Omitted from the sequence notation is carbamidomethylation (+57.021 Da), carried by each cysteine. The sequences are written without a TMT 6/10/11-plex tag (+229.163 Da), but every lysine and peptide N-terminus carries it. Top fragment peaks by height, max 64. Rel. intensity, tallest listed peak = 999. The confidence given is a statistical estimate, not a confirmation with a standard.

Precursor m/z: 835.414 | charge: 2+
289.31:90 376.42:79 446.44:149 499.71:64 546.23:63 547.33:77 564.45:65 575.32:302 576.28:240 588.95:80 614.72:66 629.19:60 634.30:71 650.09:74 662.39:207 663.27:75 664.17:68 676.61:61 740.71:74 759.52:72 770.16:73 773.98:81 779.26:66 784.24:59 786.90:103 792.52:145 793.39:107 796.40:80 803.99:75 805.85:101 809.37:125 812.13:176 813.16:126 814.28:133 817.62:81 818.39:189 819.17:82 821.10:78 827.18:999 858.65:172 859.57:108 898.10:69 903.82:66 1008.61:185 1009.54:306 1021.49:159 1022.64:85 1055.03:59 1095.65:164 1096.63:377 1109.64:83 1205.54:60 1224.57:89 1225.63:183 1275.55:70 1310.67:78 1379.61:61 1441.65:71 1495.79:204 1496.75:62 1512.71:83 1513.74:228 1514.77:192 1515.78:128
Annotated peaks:
y9 1008.61
y10 1095.65
y11 1224.57
b2 446.44
b3 575.32
b4 662.39
b5 759.52
b6 858.65
b7 1021.49
b12 1495.79
b9-NH3 1205.54
b11-NH3 1379.61
a1 289.31
a3 547.33
a4 634.30
b4 iso1 663.27
b6 iso1 859.57
b7 iso1 1022.64
b12 iso1 1496.75
Putative peptide: SEESPVYSNSSVR
Reliability: 0.99
Other candidates: none
PTMs: only the fixed ones | Chemical formula: C67[13C]4H113N18[15N]O27 | Bonds covered: 7 of 12 | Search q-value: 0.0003 | From protein: Centromere protein C (CENPC, Q03188) | Organism: Homo sapiens | Stretches of unproven order: S1-E2, S8-V12

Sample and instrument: Taxon: Homo sapiens. The protease used was trypsin. Fragmentation was carried out by CID, with Orbitrap Fusion Lumos as the instrument. Fragment tolerance: 0.5 m/z.